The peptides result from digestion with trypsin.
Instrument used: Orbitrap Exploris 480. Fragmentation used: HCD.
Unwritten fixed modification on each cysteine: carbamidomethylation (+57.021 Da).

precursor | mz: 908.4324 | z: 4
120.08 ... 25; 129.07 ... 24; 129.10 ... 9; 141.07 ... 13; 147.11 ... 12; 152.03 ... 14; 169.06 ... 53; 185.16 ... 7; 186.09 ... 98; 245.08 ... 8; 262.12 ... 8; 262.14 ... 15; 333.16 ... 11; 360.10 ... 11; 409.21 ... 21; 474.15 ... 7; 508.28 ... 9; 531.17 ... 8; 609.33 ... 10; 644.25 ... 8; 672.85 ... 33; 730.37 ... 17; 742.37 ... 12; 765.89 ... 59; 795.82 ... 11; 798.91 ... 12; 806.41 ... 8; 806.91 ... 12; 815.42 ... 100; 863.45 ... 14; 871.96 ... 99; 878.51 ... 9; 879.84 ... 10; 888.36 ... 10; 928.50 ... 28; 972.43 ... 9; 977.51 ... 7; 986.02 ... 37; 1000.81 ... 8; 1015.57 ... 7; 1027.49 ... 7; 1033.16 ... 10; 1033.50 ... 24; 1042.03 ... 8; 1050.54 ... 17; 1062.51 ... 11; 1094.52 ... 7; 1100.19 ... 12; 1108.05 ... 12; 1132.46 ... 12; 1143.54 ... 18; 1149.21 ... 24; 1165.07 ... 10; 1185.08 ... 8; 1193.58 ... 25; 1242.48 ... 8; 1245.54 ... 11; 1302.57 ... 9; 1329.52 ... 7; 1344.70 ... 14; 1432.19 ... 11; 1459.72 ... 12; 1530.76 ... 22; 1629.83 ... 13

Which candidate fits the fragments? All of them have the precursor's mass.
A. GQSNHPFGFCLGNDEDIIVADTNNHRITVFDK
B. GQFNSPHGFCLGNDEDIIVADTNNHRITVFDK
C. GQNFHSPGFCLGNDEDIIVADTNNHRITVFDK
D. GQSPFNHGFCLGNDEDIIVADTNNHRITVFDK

The answer is B. Matched b and y fragment ions: 30 for A, 34 for B, 30 for C and 31 for D.

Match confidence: 99%
Assigned peaks: imm(F) 120.08, y1-H2O 129.10, y1 147.11, b2-NH3 169.06, b2 186.09, DE internal 245.08, FN internal 262.12, y2 262.14, b3 333.16, DED internal 360.10, y3 409.21, NDED internal 474.15, y4 508.28, y5 609.33, y11^2 672.85, y12^2 730.37, y13^2 765.89, y14-H2O^2 806.41, y14-NH3^2 806.91, y14^2 815.42, y15-NH3^2 863.45, y15^2 871.96, y7 878.51, b16-NH3^2 879.84, b16^2 888.36, y16^2 928.50, b9 972.43, y17-NH3^2 977.51, y17^2 986.02, y26^3 1000.81, y8 1015.57, y27^3 1033.16, y27^3 isotope 1033.50, y18-NH3^2 1042.03, y18^2 1050.54, y29^3 1100.19, y19^2 1108.05, b10 1132.46, y30^3 1149.21, y20^2 1165.07, y21-NH3^2 1185.08, y21^2 1193.58, b11 1245.54, b12 1302.57, y11 1344.70, y25^2 1432.19, y12 1459.72, y13 1530.76, y14 1629.83